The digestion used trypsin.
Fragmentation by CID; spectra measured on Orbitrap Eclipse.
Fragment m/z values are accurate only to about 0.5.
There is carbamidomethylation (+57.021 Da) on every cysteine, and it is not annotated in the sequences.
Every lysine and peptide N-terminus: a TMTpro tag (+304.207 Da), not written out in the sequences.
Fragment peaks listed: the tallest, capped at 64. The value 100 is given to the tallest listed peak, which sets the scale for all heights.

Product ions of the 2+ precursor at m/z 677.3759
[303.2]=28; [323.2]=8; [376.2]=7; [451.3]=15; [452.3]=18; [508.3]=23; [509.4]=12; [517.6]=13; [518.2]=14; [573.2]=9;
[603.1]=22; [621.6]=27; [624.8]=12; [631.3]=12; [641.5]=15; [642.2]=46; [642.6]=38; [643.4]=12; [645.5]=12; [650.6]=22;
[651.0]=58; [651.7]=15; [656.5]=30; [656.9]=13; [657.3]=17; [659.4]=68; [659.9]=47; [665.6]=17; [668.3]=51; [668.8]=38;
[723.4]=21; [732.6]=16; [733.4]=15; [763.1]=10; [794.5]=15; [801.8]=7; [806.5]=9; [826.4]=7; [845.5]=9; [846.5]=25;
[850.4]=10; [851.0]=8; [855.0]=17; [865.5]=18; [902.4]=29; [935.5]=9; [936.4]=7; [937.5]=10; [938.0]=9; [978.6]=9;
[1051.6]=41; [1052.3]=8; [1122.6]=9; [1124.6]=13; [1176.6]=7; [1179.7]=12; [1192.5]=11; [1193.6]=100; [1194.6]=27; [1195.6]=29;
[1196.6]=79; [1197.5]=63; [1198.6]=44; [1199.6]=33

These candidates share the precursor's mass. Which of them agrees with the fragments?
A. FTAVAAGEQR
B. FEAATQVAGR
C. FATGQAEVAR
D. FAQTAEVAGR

(A)
Number of matched b and y ions: 12 for A, 9 for B, 5 for C and 8 for D.

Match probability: 0.99
Annotated peaks:
303.2,y2
631.3,y6
902.4,y9
452.3,b1
723.4,b4
794.5,b5
865.5,b6
1051.6,b8
1179.7,b9
668.3,precursor-H2O 2+